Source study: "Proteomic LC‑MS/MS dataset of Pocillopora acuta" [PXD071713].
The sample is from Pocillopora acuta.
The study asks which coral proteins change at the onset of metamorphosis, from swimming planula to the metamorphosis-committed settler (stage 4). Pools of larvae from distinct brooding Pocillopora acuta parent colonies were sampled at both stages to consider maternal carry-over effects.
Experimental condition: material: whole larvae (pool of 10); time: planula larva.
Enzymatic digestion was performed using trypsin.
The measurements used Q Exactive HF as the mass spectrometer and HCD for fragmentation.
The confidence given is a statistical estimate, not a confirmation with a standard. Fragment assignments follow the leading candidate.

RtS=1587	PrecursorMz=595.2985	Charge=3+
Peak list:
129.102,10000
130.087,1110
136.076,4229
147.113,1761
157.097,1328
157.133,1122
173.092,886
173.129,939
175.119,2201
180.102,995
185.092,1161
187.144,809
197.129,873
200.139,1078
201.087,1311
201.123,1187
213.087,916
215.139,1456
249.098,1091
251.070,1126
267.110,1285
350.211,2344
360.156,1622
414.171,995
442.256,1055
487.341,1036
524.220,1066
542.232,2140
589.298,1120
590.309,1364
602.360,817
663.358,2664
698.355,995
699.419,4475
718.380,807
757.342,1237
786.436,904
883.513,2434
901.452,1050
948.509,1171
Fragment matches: 175.119 y1 +R, 487.341 y4 +AIK, 602.360 y5 +D, 699.419 y6 +P, 350.211 y6^2, 786.436 y7 +S, 883.513 y8 +P, 442.256 y8^2, 267.110 b2 +EH, 414.171 b3 +F, 542.232 b4 +Q, 200.139 y3-NH3^2, 249.098 b2-H2O, 524.220 b4-H2O, 589.298 prec-H2O^3, 360.156 int(PFD)
Leading candidate: EHFQPFDPSPDAIKR
Confidence in the match: 0.99
Alternatives: -
Elemental formula: C81H118N22O24; Calculated mass: 1782.8689 Da; Precursor error: +2.7 ppm; Share of listed intensity explained: 39%; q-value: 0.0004; Order taken from the database: E1-H2, P5-D7, A12-K14